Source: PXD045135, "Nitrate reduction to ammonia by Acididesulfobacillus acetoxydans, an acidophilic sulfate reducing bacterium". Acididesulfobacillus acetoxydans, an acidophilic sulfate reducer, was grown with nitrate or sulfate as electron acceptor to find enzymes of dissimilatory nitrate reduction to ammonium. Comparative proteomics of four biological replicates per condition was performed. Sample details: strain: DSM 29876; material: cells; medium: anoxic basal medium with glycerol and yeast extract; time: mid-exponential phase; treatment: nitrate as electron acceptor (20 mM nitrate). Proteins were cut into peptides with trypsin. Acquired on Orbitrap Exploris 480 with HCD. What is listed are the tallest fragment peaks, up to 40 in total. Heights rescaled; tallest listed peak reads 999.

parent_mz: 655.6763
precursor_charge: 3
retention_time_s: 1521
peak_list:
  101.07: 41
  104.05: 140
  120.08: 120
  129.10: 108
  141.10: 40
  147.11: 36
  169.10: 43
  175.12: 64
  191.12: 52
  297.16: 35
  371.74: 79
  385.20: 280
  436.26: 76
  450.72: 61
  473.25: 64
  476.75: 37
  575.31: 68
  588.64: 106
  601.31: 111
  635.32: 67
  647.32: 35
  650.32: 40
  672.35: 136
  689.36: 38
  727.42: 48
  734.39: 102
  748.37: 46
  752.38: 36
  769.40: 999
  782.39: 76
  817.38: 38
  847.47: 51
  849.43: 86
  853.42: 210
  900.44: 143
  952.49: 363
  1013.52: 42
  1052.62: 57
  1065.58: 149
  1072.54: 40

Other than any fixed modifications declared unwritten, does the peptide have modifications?
No, none to report.

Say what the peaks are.
175.12 is y1, 473.25 is y4, 601.31 is y5, 672.35 is y6, 769.40 is y7, 385.20 is y7^2+, 900.44 is y8, 450.72 is y8^2+, 1013.52 is y9, 782.39 is b7, 853.42 is b8, 952.49 is b9, 476.75 is b9^2+, 1065.58 is b10, 752.38 is y7-NH3, 191.12 is a2, 141.10 is int(PA-CO), 169.10 is int(PA), 297.16 is int(PAQ), 101.07 is immonium Q, 104.05 is immonium M, 120.08 is immonium F

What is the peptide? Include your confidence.
1. AFPEHSLAVIMPAQSNPR (prob. 98%)

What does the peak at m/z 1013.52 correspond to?
The signal at m/z 1013.52 is annotated y9: the last 9 residues (IMPAQSNPR), charge 1+.

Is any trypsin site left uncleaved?
No.

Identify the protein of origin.
NH(3)-dependent NAD(+) synthetase (nadE, A0A8S0XAR9), residues 50 to 67.

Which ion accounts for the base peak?
m/z 769.40, ion y7, the last 7 residues (PAQSNPR), charge 1+.